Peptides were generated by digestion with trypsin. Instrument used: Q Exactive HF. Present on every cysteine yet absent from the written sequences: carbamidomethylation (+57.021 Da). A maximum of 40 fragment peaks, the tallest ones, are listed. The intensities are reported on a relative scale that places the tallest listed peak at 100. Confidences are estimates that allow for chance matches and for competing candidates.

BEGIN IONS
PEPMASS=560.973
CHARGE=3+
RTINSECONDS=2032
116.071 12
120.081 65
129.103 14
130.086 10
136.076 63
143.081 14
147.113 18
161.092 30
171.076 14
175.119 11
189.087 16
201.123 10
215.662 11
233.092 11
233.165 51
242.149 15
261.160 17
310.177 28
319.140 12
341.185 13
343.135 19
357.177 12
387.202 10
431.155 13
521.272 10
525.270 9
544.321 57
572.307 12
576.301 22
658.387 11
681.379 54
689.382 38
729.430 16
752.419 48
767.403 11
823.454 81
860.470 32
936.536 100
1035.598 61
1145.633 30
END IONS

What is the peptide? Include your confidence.
TSTDLQVLAAHGAQIR (secure)

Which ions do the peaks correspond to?
* 936.536 = y9
* 823.454 = y8
* 1035.598 = y10
* 544.321 = y5
* 681.379 = y6
* 752.419 = y7
* 161.092 = a2
* 189.087 = b2
* 242.149 = internal LQ
* 143.081 = internal AA
* 171.076 = b2-H2O
* 357.177 = internal DLQ
* 175.119 = y1

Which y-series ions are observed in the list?
y1, y5, y6, y7, y8, y9 and y10.